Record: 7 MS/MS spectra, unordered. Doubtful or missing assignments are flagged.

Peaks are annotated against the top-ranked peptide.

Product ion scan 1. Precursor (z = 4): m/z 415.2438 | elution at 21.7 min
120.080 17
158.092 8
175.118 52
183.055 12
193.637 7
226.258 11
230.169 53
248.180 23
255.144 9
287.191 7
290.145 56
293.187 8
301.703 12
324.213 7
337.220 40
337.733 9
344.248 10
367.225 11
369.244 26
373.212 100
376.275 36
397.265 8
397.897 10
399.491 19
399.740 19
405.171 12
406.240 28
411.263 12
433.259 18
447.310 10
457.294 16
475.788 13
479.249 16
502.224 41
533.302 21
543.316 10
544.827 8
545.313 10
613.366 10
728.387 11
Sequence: not identified
Measured neutral mass: 1656.946 Da

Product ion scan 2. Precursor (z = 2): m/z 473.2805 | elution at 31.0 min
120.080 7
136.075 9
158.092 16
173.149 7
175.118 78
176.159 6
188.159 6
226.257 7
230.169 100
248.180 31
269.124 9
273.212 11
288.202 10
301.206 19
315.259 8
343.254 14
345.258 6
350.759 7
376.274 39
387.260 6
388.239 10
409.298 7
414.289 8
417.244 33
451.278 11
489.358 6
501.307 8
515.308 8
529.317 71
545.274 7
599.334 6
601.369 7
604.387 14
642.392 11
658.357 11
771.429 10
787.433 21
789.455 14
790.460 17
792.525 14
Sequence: unknown
Measured neutral mass: 944.546 Da

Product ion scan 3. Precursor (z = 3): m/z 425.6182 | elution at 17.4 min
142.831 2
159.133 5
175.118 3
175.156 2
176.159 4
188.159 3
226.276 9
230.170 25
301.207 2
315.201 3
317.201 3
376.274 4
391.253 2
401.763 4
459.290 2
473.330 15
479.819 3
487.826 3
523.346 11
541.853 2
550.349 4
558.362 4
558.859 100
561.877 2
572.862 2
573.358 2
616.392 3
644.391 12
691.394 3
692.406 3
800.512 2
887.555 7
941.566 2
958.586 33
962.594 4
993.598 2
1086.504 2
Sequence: no confident match
Measured neutral mass: 1273.833 Da

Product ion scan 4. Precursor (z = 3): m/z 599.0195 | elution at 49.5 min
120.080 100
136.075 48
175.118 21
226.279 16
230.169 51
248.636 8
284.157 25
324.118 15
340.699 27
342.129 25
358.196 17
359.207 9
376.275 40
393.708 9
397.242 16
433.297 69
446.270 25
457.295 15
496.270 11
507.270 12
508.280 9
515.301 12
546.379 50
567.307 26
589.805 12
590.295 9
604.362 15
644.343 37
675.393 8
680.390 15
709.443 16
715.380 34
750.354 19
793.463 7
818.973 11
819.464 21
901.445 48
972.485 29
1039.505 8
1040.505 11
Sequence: unknown
Measured neutral mass: 1794.037 Da

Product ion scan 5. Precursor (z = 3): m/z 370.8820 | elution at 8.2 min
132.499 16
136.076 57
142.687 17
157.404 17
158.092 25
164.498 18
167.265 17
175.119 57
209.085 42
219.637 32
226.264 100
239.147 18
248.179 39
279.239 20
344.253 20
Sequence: not identified
Measured neutral mass: 1109.624 Da

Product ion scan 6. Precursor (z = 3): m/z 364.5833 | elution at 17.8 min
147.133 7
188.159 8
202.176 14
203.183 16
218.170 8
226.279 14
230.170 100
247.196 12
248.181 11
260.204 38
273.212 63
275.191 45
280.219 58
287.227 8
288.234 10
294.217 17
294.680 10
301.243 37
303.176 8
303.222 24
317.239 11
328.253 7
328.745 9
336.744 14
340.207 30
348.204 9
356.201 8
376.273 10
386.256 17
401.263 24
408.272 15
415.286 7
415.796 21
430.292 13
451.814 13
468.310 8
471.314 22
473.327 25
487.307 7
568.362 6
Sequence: not identified
Measured neutral mass: 1090.728 Da

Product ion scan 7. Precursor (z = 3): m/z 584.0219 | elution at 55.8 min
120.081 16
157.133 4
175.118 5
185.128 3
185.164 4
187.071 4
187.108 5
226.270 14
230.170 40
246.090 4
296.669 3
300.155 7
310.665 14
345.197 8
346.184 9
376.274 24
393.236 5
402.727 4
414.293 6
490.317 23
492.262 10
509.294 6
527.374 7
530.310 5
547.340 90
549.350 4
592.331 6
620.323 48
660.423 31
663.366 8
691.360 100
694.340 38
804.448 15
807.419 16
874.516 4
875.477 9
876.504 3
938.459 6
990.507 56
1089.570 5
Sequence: no peptide assigned
Measured neutral mass: 1749.044 Da

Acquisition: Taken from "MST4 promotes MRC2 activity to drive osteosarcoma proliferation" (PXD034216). The sample material stems from Homo sapiens. Experimental condition: strain: SaOS-2; material: osteosarcoma cells; tmt mix: MST4 overexpression and empty vector control, three replicates each. Proteolysis: trypsin. Fragmentation by HCD; spectra measured on Orbitrap Fusion.